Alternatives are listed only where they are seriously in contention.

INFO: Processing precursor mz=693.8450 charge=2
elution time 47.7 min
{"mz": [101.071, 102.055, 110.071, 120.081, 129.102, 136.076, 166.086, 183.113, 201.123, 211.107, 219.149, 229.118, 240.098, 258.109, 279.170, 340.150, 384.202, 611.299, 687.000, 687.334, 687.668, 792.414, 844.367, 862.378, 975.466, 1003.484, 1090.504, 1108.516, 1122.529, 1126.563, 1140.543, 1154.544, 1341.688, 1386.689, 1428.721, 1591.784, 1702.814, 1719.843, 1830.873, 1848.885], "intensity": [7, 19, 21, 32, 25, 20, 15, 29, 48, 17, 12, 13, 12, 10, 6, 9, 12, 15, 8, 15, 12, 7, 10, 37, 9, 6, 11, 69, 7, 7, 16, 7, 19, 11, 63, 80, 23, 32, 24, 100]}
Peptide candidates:
1) FVHTAHVGSGDLF (prob. 90%)
Bond coverage: 5 of 12
Species: Homo sapiens
Neutral mass: 1385.675 Da
Order not fixed by the main ion series: F1-V2, T4-V7, G8-D11
Ion assignments: {"immonium H": 110.071, "immonium F": 120.081, "y1": 166.086, "a2": 219.149, "y2": 279.170, "b3": 384.202, "b12++": 611.299, "b7": 792.414, "y10": 1003.484, "b11-H2O": 1090.504, "b11": 1108.516, "y11-H2O": 1122.529, "y11": 1140.543}

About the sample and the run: Species in the dataset: Homo sapiens and Human immunodeficiency virus 1. Conditions of this sample: strain: CD4.221-C*12:02; material: B lymphoblastoid cells; treatment: HIV-1 NL4-3 PolV472A infection; genotype: virus Pol V472A mutant; time: 3 days post infection; extract: HLA class I peptides (W6/32 immunoprecipitation); fraction: odd fraction pool. No protease was used to prepare these peptides. The mass spectrometer was Q Exactive HF.